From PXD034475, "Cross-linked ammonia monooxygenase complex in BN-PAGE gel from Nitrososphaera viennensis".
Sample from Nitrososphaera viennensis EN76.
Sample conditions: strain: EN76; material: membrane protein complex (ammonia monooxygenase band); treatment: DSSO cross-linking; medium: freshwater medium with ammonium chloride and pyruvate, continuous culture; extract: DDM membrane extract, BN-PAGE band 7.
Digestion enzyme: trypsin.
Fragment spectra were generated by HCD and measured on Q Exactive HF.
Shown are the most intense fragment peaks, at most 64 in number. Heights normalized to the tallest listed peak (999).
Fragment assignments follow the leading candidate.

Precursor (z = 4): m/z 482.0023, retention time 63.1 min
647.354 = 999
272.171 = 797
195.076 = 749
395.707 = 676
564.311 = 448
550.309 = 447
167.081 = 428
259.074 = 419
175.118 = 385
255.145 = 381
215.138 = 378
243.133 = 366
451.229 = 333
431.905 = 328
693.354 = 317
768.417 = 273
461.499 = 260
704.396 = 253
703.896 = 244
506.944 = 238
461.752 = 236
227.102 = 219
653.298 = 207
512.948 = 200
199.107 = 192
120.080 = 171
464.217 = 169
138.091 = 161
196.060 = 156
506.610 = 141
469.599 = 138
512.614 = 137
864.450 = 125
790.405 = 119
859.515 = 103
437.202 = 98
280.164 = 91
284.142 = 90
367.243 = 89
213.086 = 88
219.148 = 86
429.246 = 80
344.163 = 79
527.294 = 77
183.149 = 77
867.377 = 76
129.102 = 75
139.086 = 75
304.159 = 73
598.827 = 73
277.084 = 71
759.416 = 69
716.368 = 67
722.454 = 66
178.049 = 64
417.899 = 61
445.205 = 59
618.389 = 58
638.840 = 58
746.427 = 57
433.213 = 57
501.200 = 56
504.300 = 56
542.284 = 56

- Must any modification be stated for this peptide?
  Yes. The peptide carries the following: oxidation on M2.

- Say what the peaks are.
  175.118 = y1 +R, 304.159 = y2 +E, 451.229 = y3 +F, 564.311 = y4 +I, 693.354 = y5 +E, 790.405 = y6 +P, 395.707 = y6^2, 542.284 = y8^2 +RH, 598.827 = y9^2 +L, 647.354 = y10^2 +P, 431.905 = y10^3, 703.896 = y11^2 +L, 469.599 = y11^3, 768.417 = y12^2 +E, 512.614 = y12^3, 550.309 = y13^3 +I, 277.084 = b2 +EM[+15.9949], 433.213 = y3-18, 638.840 = y10-17^2, 759.416 = y12-18^2, 213.086 = b2-64, 259.074 = b2-18, 501.200 = b4-18, 199.107 = int. PE-28, 215.138 = int. IE-28, 227.102 = int. PE, 243.133 = int. IE, 367.243 = int. PLR, 504.300 = int. PLRH, 120.080 = Imm-F, 512.948 = y12^3 iso1, 704.396 = y11^2 iso1

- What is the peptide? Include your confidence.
  EM[+15.9949]IELPLRHPEIFER
How sure: high

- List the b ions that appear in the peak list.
  b2.